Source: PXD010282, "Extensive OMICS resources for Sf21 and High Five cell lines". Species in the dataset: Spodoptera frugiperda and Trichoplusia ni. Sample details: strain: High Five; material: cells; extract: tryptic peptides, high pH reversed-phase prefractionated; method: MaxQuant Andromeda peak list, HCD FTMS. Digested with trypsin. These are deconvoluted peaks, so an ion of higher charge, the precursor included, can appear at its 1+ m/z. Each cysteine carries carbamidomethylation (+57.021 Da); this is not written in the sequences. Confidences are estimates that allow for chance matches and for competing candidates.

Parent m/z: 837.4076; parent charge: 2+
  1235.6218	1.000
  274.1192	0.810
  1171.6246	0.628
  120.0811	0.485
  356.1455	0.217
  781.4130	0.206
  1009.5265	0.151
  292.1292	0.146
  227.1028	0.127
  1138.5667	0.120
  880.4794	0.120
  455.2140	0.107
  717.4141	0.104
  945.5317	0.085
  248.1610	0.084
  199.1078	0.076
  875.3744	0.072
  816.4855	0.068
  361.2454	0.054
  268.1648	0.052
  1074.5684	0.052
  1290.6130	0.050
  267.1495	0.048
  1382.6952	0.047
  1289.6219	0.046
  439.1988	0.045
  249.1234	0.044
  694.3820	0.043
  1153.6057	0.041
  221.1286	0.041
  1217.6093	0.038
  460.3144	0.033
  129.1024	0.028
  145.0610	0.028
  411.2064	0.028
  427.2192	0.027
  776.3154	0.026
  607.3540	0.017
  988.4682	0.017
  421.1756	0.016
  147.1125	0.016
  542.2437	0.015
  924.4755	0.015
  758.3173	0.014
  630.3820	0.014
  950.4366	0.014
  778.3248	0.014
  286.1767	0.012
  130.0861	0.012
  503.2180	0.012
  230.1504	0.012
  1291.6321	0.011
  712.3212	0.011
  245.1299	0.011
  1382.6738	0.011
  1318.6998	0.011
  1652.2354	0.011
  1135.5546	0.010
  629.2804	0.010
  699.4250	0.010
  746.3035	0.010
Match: [Carbamyl]-TFFPEEVSSM[Oxidation]VLTK
Confidence: 0.90
Modifications: carbamylation on the N-terminus and oxidation on M10
Monoisotopic mass: 1672.8018 Da
Precursor mass error: -0.7 ppm
Share of listed intensity explained: 89%
Backbone bonds with an ion: 13 of 13
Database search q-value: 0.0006
Neutral mass: 1672.801 Da
Peak assignments:
- 120.0811: imm. F
- 129.1024: y1-18
- 130.0861: y1-17
- 145.0610: b1
- 147.1125: y1
- 199.1078: PE-28 internal
- 227.1028: PE internal
- 230.1504: y2-18
- 245.1299: FP internal
- 248.1610: y2
- 274.1192: b2-18
- 292.1292: b2
- 356.1455: PEE internal
- 361.2454: y3
- 411.2064: a3
- 421.1756: VSSM[Oxidation] internal
- 439.1988: b3
- 455.2140: PEEV internal
- 460.3144: y4
- 503.2180: FPEE internal
- 542.2437: PEEVS internal
- 607.3540: y5
- 629.2804: PEEVSS internal
- 630.3820: y6-64
- 694.3820: y6
- 717.4141: y7-64
- 781.4130: y7
- 816.4855: y8-64
- 880.4794: y8
- 945.5317: y9-64
- 1009.5265: y9
- 1074.5684: y10-64
- 1138.5667: y10
- 1171.6246: y11-64
- 1217.6093: y11-18
- 1235.6218: y11
- 1318.6998: y12-64
- 1382.6952: y12